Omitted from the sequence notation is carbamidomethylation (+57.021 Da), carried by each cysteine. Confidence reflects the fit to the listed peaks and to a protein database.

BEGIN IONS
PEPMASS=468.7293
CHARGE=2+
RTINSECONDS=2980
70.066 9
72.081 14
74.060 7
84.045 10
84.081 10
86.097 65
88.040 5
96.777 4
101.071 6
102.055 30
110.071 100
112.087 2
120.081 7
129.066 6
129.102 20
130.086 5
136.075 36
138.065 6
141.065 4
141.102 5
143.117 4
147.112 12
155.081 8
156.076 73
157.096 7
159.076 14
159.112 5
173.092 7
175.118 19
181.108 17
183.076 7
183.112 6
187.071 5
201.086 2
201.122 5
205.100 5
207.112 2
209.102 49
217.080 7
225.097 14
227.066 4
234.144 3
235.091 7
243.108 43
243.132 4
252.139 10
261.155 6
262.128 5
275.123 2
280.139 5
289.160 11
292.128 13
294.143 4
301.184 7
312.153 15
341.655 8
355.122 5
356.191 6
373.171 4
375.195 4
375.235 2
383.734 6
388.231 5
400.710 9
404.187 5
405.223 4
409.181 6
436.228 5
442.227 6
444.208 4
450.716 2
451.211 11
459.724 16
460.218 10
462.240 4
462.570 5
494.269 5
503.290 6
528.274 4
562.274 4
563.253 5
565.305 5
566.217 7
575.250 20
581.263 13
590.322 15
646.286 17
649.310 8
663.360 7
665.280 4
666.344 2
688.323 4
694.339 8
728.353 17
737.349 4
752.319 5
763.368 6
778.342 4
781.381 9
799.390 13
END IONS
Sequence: HAAETALSH
ID confidence: 99%
Close rivals: none found
Modified residues: none
Formula: C39H61N13O14
Mass error: -2.2 ppm
Intensity explained: 53%
Bond coverage: 7 of 8
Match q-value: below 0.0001
Annotation: 74.060 [Imm-T] | 84.045 [Imm-E-H2O] | 86.097 [Imm-L/I] | 102.055 [Imm-E] | 110.071 [Imm-H] | 138.065 [y1-H2O] | 155.081 [TA-H2O internal] | 156.076 [y1] | 173.092 [TA internal] | 181.108 [a2] | 183.076 [AE-H2O internal] | 183.112 [LS-H2O internal] | 201.086 [AE internal] | 201.122 [LS internal] | 209.102 [b2] | 225.097 [y2-H2O] | 243.108 [y2] | 262.128 [b3-H2O] | 280.139 [b3] | 356.191 [y3] | 373.171 [AAET internal] | 409.181 [b4] | 459.724 [p-H2O++] | 460.218 [p-NH3++] | 528.274 [y5] | 563.253 [b6-H2O] | 581.263 [b6] | 728.353 [y7] | 763.368 [b8-H2O] | 781.381 [b8] | 799.390 [y8]

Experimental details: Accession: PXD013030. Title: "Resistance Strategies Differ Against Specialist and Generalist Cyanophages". Recorded for this sample: organism: Synechococcus; treatment: cyanophage infection. Enzyme used for proteolysis: trypsin. These are HCD spectra acquired on Q Exactive.